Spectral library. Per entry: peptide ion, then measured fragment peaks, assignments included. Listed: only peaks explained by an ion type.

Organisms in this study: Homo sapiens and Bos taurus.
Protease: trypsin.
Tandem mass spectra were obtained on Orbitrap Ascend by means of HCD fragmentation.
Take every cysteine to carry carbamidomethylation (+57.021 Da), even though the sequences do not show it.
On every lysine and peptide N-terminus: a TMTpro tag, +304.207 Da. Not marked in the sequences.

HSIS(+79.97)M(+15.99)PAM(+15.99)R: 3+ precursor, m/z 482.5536
(141.101;11) "int PA-CO"
(153.065;11) "y2-NH3 2+"
(158.091;13) "y1-NH3"
(169.096;9) "int PA"
(175.118;47) "y1"
(213.625;11) "y4-CH4SO 2+"
(221.639;81) "b1 2+"
(245.624;13) "y4 2+"
(256.150;27) "b2-H2O 2+"
(258.155;13) "y2-CH4SO"
(265.155;55) "b2 2+"
(305.212;39) "whole tag"
(312.691;8) "b3-H2O 2+"
(329.191;9) "y3-CH4SO"
(356.207;57) "b4-H3PO4 2+"
(414.276;37) "a1"
(426.243;100) "y4-CH4SO"
(429.723;19) "b5-H3PO4 2+"
(442.270;88) "b1"
(449.895;35) "precursor-H3PO4 3+"
(490.241;60) "y4"
(501.308;8) "a2"
(511.291;19) "b2-H2O"
(529.302;47) "b2"
(573.275;10) "y5-CH4SO"
(706.291;12) "y6-H3PO4"
Match probability: 95%

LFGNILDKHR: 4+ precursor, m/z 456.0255
(156.591;2) "y2 2+"
(172.071;5) "int GN"
(175.117;21) "y1"
(305.212;23) "whole tag"
(312.173;6) "y2"
(319.139;2) "int FGN"
(324.866;4) "y5 3+"
(362.561;2) "y6 3+"
(372.739;25) "y3 2+"
(390.299;19) "a1"
(418.294;100) "b1"
(430.253;55) "y4 2+"
(451.768;6) "precursor-NH3 4+"
(452.015;3) "precursor-NH3 4+ iso1"
(478.285;3) "y5-NH3 2+"
(486.794;97) "y5 2+"
(537.360;3) "a2"
(543.335;26) "y6 2+"
(548.327;12) "int DK"
(565.360;25) "b2"
(591.840;5) "y7-NH3 2+"
(600.357;17) "y7 2+"
(620.354;22) "y8-NH3 2+"
(622.383;28) "b3"
(628.868;25) "y8 2+"
(693.889;4) "y9-NH3 2+"
(702.395;3) "y9 2+"
(708.432;5) "a4"
(736.424;52) "b4"
(755.462;4) "b8 2+"
(849.510;5) "b5"
Match probability: 99%